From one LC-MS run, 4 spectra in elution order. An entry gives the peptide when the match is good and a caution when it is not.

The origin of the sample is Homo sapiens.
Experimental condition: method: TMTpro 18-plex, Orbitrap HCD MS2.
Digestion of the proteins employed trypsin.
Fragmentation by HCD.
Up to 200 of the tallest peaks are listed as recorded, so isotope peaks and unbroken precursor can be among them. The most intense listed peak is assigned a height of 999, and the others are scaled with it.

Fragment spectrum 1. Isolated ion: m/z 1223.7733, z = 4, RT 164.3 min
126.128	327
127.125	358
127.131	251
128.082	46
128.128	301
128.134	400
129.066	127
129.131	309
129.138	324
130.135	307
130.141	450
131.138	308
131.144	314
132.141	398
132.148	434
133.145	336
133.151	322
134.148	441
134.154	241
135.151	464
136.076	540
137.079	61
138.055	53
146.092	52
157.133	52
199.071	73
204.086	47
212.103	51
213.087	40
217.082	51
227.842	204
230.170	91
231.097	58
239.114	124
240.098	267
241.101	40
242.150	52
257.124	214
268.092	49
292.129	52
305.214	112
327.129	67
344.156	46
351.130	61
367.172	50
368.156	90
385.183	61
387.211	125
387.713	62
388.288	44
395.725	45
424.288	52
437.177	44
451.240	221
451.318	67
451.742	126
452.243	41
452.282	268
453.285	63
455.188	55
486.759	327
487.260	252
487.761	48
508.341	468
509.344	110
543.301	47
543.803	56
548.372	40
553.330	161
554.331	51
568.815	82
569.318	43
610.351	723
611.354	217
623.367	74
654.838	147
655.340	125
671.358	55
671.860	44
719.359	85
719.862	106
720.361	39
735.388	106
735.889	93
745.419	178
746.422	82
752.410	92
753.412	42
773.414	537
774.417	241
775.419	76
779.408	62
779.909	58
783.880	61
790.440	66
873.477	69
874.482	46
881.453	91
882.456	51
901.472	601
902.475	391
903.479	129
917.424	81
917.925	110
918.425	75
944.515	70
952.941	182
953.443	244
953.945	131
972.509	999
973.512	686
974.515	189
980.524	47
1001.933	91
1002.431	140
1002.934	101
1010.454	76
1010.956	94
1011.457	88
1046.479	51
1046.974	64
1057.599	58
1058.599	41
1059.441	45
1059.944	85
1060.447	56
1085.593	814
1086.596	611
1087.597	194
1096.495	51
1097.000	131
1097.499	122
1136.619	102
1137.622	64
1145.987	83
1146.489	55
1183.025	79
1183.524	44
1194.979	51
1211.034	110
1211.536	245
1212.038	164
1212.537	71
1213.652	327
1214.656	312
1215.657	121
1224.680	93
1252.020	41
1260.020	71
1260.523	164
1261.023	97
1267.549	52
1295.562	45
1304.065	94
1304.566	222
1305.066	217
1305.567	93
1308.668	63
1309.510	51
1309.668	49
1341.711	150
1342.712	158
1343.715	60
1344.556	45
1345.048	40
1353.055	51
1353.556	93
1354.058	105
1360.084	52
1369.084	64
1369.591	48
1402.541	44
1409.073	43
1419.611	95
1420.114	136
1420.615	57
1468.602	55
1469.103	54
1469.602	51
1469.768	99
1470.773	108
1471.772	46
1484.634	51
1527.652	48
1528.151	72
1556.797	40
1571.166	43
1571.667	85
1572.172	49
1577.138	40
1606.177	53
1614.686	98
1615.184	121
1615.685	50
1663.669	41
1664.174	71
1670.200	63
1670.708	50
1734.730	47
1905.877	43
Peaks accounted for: 451.318: y1 +K(tmtpro), 508.341: y2 +G, 623.367: y3 +D, 752.410: y4 +E, 881.453: y5 +E, 980.524: y6 +V, 1136.619: y7 +R, 568.815: y7++, 1308.668: y9 +GD, 654.838: y9++, 719.359: y10++ +E, 783.880: y11++ +E, 452.282: b1 +(tmtpro)-F, 553.330: b2 +T, 610.351: b3 +G, 773.414: b4 +Y, 901.472: b5 +Q, 972.509: b6 +A, 1085.593: b7 +I, 1213.652: b8 +Q, 1341.711: b9 +Q, 1469.768: b10 +Q, 1556.797: b11 +S, 735.388: y4-NH3, 1001.933: y15-H3PO4++, 1059.441: y16-H3PO4++, 424.288: a1, 745.419: a4, 873.477: a5, 944.515: a6, 1057.599: a7, 199.071: int SE-H2O, 213.087: int ET-H2O, 217.082: int SE, 231.097: int ET, 242.150: int IQ, 257.124: int QQ, 292.129: int YQ, 344.156: int QQS, 385.183: int QQQ, 136.076: imm Y, 305.214: intact tag, 126.128: reporter ion, 127.125: reporter ion, 127.131: reporter ion, 128.128: reporter ion, 128.134: reporter ion, 129.131: reporter ion, 129.138: reporter ion, 130.135: reporter ion, 130.141: reporter ion, 131.138: reporter ion, 131.144: reporter ion, 132.141: reporter ion, 132.148: reporter ion, 133.145: reporter ion, 133.151: reporter ion, 134.148: reporter ion, 134.154: reporter ion, 135.151: reporter ion, 137.079: imm Y isotope, 453.285: b1 isotope, 509.344: y2 isotope, 554.331: b2 isotope, 569.318: y7++ isotope, 611.354: b3 isotope, 655.340: y9++ isotope, 719.862: y10++ isotope, 720.361: y10++ 2nd isotope, 746.422: a4 isotope, 753.412: y4 isotope, 774.417: b4 isotope, 775.419: b4 2nd isotope, 874.482: a5 isotope, 882.456: y5 isotope, 902.475: b5 isotope, 903.479: b5 2nd isotope, 973.512: b6 isotope, 974.515: b6 2nd isotope, 1002.431: y15-H3PO4++ isotope, 1002.934: y15-H3PO4++ 2nd isotope, 1058.599: a7 isotope, 1059.944: y16-H3PO4++ isotope, 1060.447: y16-H3PO4++ 2nd isotope, 1086.596: b7 isotope, 1087.597: b7 2nd isotope, 1137.622: y7 isotope, 1214.656: b8 isotope, 1215.657: b8 2nd isotope, 1309.668: y9 isotope, 1342.712: b9 isotope, 1343.715: b9 2nd isotope, 1470.773: b10 isotope, 1471.772: b10 2nd isotope
What it could be: {"(tmtpro)-FTGYQAIQQQSSSETEGEGGNTADAS(ph)S(ph)EEEGDRVEEDGK(tmtpro) at M+1": "60%", "other": "40%"}

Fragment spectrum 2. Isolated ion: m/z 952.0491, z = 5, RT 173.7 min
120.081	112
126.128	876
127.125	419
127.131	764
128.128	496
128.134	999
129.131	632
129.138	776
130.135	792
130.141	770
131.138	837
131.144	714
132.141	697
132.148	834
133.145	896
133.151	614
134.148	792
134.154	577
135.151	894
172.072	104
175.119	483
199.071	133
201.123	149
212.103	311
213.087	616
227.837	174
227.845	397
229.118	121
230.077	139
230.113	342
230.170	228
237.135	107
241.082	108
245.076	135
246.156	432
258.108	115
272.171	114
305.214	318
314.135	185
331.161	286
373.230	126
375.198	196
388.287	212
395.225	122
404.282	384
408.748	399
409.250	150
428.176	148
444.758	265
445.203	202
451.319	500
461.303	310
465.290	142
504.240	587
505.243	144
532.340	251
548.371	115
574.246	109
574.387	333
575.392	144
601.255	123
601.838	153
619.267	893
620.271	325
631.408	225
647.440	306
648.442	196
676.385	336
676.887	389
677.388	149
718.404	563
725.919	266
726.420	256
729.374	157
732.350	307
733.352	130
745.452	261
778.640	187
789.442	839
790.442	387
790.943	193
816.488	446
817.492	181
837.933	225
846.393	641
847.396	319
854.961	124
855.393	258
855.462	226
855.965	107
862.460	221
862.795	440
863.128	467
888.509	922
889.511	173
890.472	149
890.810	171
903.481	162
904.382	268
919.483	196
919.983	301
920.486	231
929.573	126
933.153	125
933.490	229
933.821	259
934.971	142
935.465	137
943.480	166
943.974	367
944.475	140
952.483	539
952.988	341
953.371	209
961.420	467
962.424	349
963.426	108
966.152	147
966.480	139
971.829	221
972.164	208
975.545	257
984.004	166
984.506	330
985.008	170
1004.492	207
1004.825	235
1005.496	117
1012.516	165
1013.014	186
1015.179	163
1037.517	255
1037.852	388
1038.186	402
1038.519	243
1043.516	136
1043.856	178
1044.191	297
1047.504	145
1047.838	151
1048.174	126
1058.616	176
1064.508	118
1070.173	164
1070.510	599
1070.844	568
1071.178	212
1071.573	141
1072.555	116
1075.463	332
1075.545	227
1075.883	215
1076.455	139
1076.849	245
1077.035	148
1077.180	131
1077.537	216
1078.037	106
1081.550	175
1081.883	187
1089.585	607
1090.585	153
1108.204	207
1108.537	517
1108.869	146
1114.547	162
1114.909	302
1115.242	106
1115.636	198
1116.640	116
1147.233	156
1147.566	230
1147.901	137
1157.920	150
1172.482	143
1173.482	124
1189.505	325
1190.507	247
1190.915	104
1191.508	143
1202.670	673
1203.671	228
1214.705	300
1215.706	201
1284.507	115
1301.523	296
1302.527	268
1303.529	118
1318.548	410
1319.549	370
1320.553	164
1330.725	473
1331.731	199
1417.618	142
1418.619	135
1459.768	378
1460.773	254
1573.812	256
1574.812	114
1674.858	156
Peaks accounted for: 175.119: y1 +R, 246.156: y2 +A, 375.198: y3 +E, 504.240: y4 +E, 619.267: y5 +D, 732.350: y6 +I, 846.393: y7 +N, 961.420: y8 +D, 1075.463: y9 +N, 1189.505: y10 +N, 1318.548: y11 +E, 1417.618: y12 +V, 461.303: b2 +(tmtpro)-GV, 574.387: b3 +L, 631.408: b4 +G, 745.452: b5 +N, 816.488: b6 +A, 929.573: b7 +L, 1058.616: b8 +E, 1115.636: b9 +G, 1214.705: b10 +V, 676.385: b11++ +H, 725.919: b12++ +V, 854.961: b14++ +EE, 919.483: b15++ +E, 984.004: b16++ +E, 1012.516: b17++ +G, 1077.035: b18++ +E, 862.460: b19+++ +K(tmtpro), 601.255: y5-H2O, 1172.482: y10-NH3, 1301.523: y11-NH3, 305.214: intact tag, 126.128: reporter ion, 127.125: reporter ion, 127.131: reporter ion, 128.128: reporter ion, 128.134: reporter ion, 129.131: reporter ion, 129.138: reporter ion, 130.135: reporter ion, 130.141: reporter ion, 131.138: reporter ion, 131.144: reporter ion, 132.141: reporter ion, 132.148: reporter ion, 133.145: reporter ion, 133.151: reporter ion, 134.148: reporter ion, 134.154: reporter ion, 135.151: reporter ion, 505.243: y4 isotope, 575.392: b3 isotope, 620.271: y5 isotope, 676.887: b11++ isotope, 677.388: b11++ 2nd isotope, 726.420: b12++ isotope, 733.352: y6 isotope, 817.492: b6 isotope, 847.396: y7 isotope, 855.462: b14++ isotope, 855.965: b14++ 2nd isotope, 862.795: b19+++ isotope, 863.128: b19+++ 2nd isotope, 919.983: b15++ isotope, 920.486: b15++ 2nd isotope, 962.424: y8 isotope, 963.426: y8 2nd isotope, 984.506: b16++ isotope, 985.008: b16++ 2nd isotope, 1013.014: b17++ isotope, 1077.537: b18++ isotope, 1078.037: b18++ 2nd isotope, 1116.640: b9 isotope, 1173.482: y10-NH3 isotope, 1190.507: y10 isotope, 1191.508: y10 2nd isotope, 1215.706: b10 isotope, 1302.527: y11-NH3 isotope, 1303.529: y11-NH3 2nd isotope, 1319.549: y11 isotope, 1320.553: y11 2nd isotope, 1418.619: y12 isotope
What it could be: {"(tmtpro)-GVLGNALEGVHVEEEEGEK(tmtpro)TEDES(ph)LVENNDNIDEEAR": "75%", "(tmtpro)-GVLGNALEGVHVEEEEGEK(tmtpro)T(ph)EDESLVENNDNIDEEAR": "25%"}
These differ only in where the modification sits.
Taxon: Homo sapiens

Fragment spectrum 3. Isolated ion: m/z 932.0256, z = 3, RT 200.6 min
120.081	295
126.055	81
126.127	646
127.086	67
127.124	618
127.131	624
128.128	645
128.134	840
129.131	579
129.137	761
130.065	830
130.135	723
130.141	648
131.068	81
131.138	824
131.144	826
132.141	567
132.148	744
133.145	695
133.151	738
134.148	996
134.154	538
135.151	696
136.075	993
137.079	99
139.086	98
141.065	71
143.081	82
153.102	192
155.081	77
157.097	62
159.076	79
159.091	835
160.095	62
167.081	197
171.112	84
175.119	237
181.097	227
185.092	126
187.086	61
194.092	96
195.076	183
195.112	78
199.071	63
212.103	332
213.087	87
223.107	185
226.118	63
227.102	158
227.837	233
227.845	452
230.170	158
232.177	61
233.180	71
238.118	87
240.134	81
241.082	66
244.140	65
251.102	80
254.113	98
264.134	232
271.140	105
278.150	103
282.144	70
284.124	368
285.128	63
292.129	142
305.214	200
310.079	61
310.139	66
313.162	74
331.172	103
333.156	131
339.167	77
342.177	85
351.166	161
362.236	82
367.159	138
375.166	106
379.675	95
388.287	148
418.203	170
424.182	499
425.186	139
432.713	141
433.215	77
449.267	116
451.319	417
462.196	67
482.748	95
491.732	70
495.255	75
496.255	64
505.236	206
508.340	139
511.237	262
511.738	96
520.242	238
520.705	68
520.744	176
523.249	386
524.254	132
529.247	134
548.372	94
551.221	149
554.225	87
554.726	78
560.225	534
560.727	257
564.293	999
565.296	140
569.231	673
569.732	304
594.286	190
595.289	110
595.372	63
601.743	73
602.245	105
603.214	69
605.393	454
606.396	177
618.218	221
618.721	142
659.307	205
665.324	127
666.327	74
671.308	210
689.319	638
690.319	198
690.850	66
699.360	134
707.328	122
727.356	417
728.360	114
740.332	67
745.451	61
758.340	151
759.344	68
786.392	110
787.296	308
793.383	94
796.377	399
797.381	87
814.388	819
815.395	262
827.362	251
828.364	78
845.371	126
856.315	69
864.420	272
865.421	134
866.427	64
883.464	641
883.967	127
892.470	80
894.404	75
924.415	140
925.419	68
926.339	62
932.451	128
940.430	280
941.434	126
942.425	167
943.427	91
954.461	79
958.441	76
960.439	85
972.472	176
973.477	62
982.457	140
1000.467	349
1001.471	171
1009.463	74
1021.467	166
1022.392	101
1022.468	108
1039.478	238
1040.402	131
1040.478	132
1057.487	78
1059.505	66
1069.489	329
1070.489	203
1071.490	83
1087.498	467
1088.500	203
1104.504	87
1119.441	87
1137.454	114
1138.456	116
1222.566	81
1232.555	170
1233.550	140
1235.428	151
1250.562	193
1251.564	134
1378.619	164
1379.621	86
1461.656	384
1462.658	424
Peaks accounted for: 175.119: y1 +R, 603.214: y5, 787.296: y7 +PS, 1235.428: y11, 618.218: y11++, 362.236: b1 +(tmtpro)-G, 449.267: b2 +S, 564.293: b3 +D, 727.356: b4 +Y, 814.388: b5 +S, 1000.467: b6 +W, 1087.498: b7 +S, 1250.562: b8 +Y, 1378.619: b9 +Q, 244.140: y2-H3PO4, 331.172: y3-H3PO4, 418.203: y4-H3PO4, 505.236: y5-H3PO4, 689.319: y7-H3PO4, 856.315: y8-H2O, 1040.402: y10-H3PO4, 520.705: y10-H3PO4++, 1137.454: y11-H3PO4, 569.231: y11-H3PO4++, 796.377: b5-H2O, 982.457: b6-H2O, 1069.489: b7-H2O, 1232.555: b8-H2O, 1461.656: b10-H3PO4, 699.360: a4, 786.392: a5, 972.472: a6, 1059.505: a7, 1222.566: a8, 157.097: int SP-CO, 167.081: int SP-H2O, 185.092: int SP, 195.112: int PP, 223.107: int YS-CO, 251.102: int YS, 264.134: int YQ-CO, 292.129: int YQ, 310.079: int QT(ph), 136.075: imm Y, 159.091: imm W, 305.214: intact tag, 126.127: reporter ion, 127.124: reporter ion, 127.131: reporter ion, 128.128: reporter ion, 128.134: reporter ion, 129.131: reporter ion, 129.137: reporter ion, 130.135: reporter ion, 130.141: reporter ion, 131.138: reporter ion, 131.144: reporter ion, 132.141: reporter ion, 132.148: reporter ion, 133.145: reporter ion, 133.151: reporter ion, 134.148: reporter ion, 134.154: reporter ion, 135.151: reporter ion, 137.079: imm Y isotope, 160.095: imm W isotope, 565.296: b3 isotope, 569.732: y11-H3PO4++ isotope, 618.721: y11++ isotope, 690.319: y7-H3PO4 isotope, 728.360: b4 isotope, 797.381: b5-H2O isotope, 815.395: b5 isotope, 973.477: a6 isotope, 1001.471: b6 isotope, 1070.489: b7-H2O isotope, 1071.490: b7-H2O 2nd isotope, 1088.500: b7 isotope, 1138.456: y11-H3PO4 isotope, 1233.550: b8-H2O isotope, 1251.564: b8 isotope, 1379.621: b9 isotope, 1462.658: b10-H3PO4 isotope
What it could be: {"(tmtpro)-GSDYSWSYQT(ph)PPS(ph)SPSSSSS(ph)R": "50%", "(tmtpro)-GSDYSWSYQT(ph)PPS(ph)SPSSSS(ph)SR": "20%", "(tmtpro)-GSDYSWSYQT(ph)PPS(ph)SPSSS(ph)SSR": "10%", "(tmtpro)-GSDYSWSYQT(ph)PPSS(ph)PS(ph)SSSSR": "10%"}
These differ only in where the modification sits.
Taxon: Homo sapiens

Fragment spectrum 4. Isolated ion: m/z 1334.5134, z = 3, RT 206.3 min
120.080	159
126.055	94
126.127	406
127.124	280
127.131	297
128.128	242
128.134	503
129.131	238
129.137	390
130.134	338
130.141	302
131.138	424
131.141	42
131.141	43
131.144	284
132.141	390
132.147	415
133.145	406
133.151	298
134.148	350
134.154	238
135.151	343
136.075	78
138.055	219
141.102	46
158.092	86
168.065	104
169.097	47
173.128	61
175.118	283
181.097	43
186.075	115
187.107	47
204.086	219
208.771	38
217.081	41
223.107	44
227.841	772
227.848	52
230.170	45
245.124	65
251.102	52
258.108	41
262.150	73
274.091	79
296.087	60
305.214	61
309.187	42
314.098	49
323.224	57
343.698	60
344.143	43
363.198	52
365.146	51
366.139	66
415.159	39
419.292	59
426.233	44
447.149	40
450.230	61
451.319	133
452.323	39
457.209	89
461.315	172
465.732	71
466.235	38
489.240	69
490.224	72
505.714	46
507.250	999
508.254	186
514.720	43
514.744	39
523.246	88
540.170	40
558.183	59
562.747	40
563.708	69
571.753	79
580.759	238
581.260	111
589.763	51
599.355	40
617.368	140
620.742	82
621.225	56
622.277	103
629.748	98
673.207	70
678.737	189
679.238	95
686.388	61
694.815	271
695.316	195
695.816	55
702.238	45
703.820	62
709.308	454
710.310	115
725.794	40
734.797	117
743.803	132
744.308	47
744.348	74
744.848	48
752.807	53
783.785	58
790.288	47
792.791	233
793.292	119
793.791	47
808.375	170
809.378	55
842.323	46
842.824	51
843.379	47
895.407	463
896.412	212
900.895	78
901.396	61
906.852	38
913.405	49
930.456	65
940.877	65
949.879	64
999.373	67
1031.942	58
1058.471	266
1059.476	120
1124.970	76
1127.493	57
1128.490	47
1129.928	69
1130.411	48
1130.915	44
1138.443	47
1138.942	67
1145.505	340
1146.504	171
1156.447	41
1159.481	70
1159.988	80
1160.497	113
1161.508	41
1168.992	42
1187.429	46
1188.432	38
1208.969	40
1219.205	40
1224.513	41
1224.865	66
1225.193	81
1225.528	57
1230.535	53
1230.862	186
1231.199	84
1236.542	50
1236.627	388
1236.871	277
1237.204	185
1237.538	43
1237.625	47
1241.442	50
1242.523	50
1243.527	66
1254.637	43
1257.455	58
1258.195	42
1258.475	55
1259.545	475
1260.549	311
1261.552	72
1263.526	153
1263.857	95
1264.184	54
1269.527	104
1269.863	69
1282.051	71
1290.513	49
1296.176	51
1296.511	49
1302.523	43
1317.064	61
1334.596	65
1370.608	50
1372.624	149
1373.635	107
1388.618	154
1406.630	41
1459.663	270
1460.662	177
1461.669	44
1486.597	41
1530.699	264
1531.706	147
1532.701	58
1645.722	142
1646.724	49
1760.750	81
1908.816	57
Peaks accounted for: 175.118: y1 +R, 262.150: y2 +S, 363.198: y3 +T, 450.230: y4 +S, 507.250: y5 +G, 622.277: y6 +D, 709.308: y7 +S, 808.375: y8 +V, 895.407: y9 +S, 1058.471: y10 +Y, 1145.505: y11 +S, 1259.545: y12 +N, 1372.624: y13 +I, 1459.663: y14 +S, 1530.699: y15 +A, 1645.722: y16 +D, 1760.750: y17 +D, 461.315: b1 +(tmtpro)-R, 563.708: b6++, 1241.442: b7 +D, 621.225: b7++, 678.737: b8++ +D, 792.791: b10++ +LD, 842.323: b11++ +V, 906.852: b12++ +E, 158.092: y1-NH3, 245.124: y2-NH3, 489.240: y5-H2O, 490.224: y5-NH3, 1127.493: y11-H2O, 1242.523: y12-NH3, 617.368: b3-H3PO4, 309.187: b3-H3PO4++, 913.405: b5-H3PO4, 457.209: b5-H3PO4++, 514.720: b6-H3PO4++, 1258.475: b8-H3PO4, 629.748: b8-H3PO4++, 1486.597: b10-H3PO4, 743.803: b10-H3PO4++, 783.785: b10-H2O++, 1187.429: b17-H3PO4++, 169.097: int SV-H2O, 187.107: int SV, 223.107: int SY-CO, 251.102: int SY, 344.143: int DDL, 365.146: int NSY, 120.080: imm F, 136.075: imm Y, 305.214: intact tag, 126.127: reporter ion, 127.124: reporter ion, 127.131: reporter ion, 128.128: reporter ion, 128.134: reporter ion, 129.131: reporter ion, 129.137: reporter ion, 130.134: reporter ion, 130.141: reporter ion, 131.138: reporter ion, 131.141: reporter ion, 131.141: reporter ion, 131.144: reporter ion, 132.141: reporter ion, 132.147: reporter ion, 133.145: reporter ion, 133.151: reporter ion, 134.148: reporter ion, 134.154: reporter ion, 135.151: reporter ion, 508.254: y5 isotope, 679.238: b8++ isotope, 710.310: y7 isotope, 744.308: b10-H3PO4++ isotope, 793.292: b10++ isotope, 793.791: b10++ 2nd isotope, 809.378: y8 isotope, 842.824: b11++ isotope, 896.412: y9 isotope, 1059.476: y10 isotope, 1128.490: y11-H2O isotope, 1146.504: y11 isotope, 1243.527: y12-NH3 isotope, 1260.549: y12 isotope, 1261.552: y12 2nd isotope, 1373.635: y13 isotope, 1460.662: y14 isotope, 1461.669: y14 2nd isotope, 1531.706: y15 isotope, 1532.701: y15 2nd isotope, 1646.724: y16 isotope
What it could be: {"(tmtpro)-RSS(ph)S(ph)EDDDLDVES(ph)DFDDASINSYSVSDGSTSR": "55%", "(tmtpro)-RS(ph)SS(ph)EDDDLDVES(ph)DFDDASINSYSVSDGSTSR": "35%"}
These differ only in where the modification sits.
Taxon: Homo sapiens